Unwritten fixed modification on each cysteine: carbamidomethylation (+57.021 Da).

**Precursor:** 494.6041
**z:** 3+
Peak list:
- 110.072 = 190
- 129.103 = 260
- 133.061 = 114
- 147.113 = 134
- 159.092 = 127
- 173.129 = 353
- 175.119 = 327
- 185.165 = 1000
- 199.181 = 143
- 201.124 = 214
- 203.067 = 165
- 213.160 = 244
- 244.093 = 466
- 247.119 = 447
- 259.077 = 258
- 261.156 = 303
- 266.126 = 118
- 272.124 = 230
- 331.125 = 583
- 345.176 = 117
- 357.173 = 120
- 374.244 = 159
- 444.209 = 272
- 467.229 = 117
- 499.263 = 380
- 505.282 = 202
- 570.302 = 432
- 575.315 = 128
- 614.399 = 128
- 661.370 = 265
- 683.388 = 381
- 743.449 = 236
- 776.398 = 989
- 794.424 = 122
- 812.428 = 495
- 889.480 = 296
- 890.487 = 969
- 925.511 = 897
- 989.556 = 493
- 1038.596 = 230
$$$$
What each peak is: 147.113 y1+ +K, 499.263 y4+ +HQS, 570.302 y5+ +A, 683.388 y6+ +I, 812.428 y7+ +E, 925.511 y8+ +L, 1038.596 y9+ +I, 201.124 b2+ +IS, 444.209 b4+ +DQ, 129.103 y1-H2O+, 345.176 y3-NH3+, 794.424 y7-H2O+, 575.315 y10-NH3++, 173.129 a2+, 331.125 internal SDQ, 110.072 imm(H)
Putative peptide: ISDQILEIAHQSK (99%)
Mods: none
Chemical formula: C64H108N18O22
Monoisotopic mass: 1480.7886 Da
Intensity explained: 40%
Backbone bonds with an ion: 8 of 12
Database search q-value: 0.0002
Observed mass: 1480.790 Da

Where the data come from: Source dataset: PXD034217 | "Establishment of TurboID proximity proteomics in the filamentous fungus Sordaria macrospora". In terms of species, the sample is from Sordaria macrospora. The study establishes TurboID-based proximity labeling (BioID) in the filamentous fungus Sordaria macrospora, using the STRIPAK complex interactor SCI1 as bait. Four biological replicates of a deletion strain complemented with SCI1-TurboID and four of a control strain expressing free TurboID were biotin-boosted, and biotinylated proteins were affinity-enriched and quantified label-free. Conditions of this sample: material: mycelium; medium: Sordaria Westergaard's medium with 50 nM biotin and 40 mg/L arginine; time: 4 days growth; treatment: biotin boost 10 µM, 30 min; extract: biotin affinity purification (Strep-Tactin). The proteins had been digested by trypsin. Acquisition was done on Q Exactive HF. Charge deconvolution was applied to those fragments whose charge was readable.